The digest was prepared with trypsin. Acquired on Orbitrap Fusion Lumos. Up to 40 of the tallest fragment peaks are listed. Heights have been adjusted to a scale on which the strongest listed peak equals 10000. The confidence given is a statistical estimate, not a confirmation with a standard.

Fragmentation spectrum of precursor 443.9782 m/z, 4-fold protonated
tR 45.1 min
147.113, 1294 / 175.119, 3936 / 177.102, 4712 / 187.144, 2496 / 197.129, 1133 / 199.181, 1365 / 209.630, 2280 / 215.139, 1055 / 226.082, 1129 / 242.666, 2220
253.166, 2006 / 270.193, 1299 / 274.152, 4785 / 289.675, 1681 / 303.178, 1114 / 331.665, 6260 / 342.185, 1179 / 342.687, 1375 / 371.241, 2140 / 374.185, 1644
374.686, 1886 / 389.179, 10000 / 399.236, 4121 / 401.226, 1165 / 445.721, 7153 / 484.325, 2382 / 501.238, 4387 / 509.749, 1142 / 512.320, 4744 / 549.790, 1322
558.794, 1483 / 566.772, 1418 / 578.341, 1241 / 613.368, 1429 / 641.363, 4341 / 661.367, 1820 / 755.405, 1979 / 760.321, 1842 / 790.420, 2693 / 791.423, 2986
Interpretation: IRELENQLDDESRR [very strong]
Chemical formula: C71H121N25O28; Precursor mass error: +1.4 ppm; Share of listed intensity explained: 66%; Neutral mass: 1771.884 Da; Order taken from the database: I1-R2, S12-R13
What each peak is:
147.113, 1294 ? / 175.119, 3936 y_1+ / 177.102, 4712 ? / 187.144, 2496 ? / 197.129, 1133 ? / 199.181, 1365 ? / 209.630, 2280 y_3++ / 215.139, 1055 ? / 226.082, 1129 ? / 242.666, 2220 ?
253.166, 2006 b_2-NH3+ / 270.193, 1299 b_2+ / 274.152, 4785 y_4++ / 289.675, 1681 ? / 303.178, 1114 ? / 331.665, 6260 y_5++ / 342.185, 1179 ? / 342.687, 1375 ? / 371.241, 2140 a_3+ / 374.185, 1644 ?
374.686, 1886 ? / 389.179, 10000 y_6++ / 399.236, 4121 b_3+ / 401.226, 1165 y_3-NH3+ / 445.721, 7153 y_7++ / 484.325, 2382 a_4+ / 501.238, 4387 y_8-NH3++ / 509.749, 1142 y_8++ / 512.320, 4744 b_4+ / 549.790, 1322 ?
558.794, 1483 ? / 566.772, 1418 y_9++ / 578.341, 1241 ? / 613.368, 1429 a_5+ / 641.363, 4341 b_5+ / 661.367, 1820 ? / 755.405, 1979 b_6+ / 760.321, 1842 y_6-NH3+ / 790.420, 2693 ? / 791.423, 2986 ?